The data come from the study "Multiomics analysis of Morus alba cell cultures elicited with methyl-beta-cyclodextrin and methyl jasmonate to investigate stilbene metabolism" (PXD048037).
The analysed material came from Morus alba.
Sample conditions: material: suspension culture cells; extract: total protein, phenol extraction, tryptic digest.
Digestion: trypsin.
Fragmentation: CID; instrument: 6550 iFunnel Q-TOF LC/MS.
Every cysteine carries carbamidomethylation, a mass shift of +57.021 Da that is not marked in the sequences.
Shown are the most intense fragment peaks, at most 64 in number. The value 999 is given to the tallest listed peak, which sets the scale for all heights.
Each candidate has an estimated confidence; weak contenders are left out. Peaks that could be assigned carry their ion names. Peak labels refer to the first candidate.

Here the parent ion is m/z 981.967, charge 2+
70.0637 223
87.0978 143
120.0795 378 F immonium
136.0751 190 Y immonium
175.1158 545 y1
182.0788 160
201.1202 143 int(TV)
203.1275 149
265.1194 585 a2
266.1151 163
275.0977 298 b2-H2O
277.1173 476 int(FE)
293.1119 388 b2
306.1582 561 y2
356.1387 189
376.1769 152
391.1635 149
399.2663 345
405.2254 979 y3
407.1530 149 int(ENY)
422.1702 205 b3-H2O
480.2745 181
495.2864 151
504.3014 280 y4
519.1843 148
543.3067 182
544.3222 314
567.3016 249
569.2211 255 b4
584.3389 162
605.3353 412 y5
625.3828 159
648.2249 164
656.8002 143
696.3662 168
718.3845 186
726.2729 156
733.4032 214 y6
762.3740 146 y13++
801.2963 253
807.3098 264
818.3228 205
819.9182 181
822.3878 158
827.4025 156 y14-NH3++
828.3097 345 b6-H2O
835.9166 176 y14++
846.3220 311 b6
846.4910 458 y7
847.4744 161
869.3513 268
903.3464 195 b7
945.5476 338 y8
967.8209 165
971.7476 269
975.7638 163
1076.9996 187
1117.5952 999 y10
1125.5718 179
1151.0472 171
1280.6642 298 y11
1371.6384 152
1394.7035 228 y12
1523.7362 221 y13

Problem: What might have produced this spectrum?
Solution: EYFENYGDVLQTVVMR
Certainty: confident

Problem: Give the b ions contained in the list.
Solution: b2, b4, b6 and b7.

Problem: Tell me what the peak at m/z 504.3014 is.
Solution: Ion: y4. m/z: 504.3014. Corresponds to the last 4 residues (VVMR), charge 1+.

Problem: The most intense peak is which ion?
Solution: The m/z 1117.5952 peak is y10, meaning the last 10 residues (GDVLQTVVMR), charge 1+.